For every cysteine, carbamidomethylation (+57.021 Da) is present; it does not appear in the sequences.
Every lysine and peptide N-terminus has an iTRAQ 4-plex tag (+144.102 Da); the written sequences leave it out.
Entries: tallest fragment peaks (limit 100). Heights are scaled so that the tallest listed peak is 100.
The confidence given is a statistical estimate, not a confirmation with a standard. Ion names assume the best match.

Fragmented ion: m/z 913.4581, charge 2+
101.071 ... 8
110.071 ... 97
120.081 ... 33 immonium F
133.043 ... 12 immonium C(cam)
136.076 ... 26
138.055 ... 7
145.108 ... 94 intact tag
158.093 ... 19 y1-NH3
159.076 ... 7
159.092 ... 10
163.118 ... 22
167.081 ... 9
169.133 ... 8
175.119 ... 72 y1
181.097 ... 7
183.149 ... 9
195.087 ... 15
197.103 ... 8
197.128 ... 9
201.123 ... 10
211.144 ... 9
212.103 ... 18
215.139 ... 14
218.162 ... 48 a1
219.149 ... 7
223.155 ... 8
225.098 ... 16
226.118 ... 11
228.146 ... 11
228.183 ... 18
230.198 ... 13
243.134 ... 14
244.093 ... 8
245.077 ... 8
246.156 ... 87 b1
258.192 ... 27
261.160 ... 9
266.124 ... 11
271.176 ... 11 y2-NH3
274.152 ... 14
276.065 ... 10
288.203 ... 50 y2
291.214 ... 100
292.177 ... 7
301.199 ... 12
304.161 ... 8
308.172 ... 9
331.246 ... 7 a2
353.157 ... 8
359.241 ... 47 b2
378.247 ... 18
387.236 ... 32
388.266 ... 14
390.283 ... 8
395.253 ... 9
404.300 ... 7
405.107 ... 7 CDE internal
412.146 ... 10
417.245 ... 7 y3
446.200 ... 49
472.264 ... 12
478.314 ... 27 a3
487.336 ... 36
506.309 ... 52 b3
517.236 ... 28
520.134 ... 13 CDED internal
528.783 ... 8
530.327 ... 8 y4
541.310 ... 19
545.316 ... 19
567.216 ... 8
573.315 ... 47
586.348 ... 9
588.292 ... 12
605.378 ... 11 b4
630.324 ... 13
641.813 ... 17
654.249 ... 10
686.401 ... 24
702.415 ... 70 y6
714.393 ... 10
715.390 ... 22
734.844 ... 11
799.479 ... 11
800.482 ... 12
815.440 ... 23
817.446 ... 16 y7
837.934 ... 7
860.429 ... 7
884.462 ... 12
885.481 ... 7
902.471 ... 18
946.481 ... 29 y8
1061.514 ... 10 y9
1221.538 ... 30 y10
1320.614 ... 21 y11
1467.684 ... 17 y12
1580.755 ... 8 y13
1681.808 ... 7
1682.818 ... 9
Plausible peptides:
* TIFVCDEDATLELR - 99%
Molecular formula: C76[13C]3H128N19[15N]O27S
Calculated mass: 1824.9050 Da
Precursor error: -1.8 ppm
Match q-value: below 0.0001
Protein: Glucosamine-6-phosphate deaminase 2 (Gnpda2, Q9CRC9)
Residues: 235-248
Protein's organism: Mus musculus

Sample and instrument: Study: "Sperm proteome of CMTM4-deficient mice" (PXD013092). The sample is from Mus musculus. The digesting enzyme was trypsin. MS used: Q Exactive.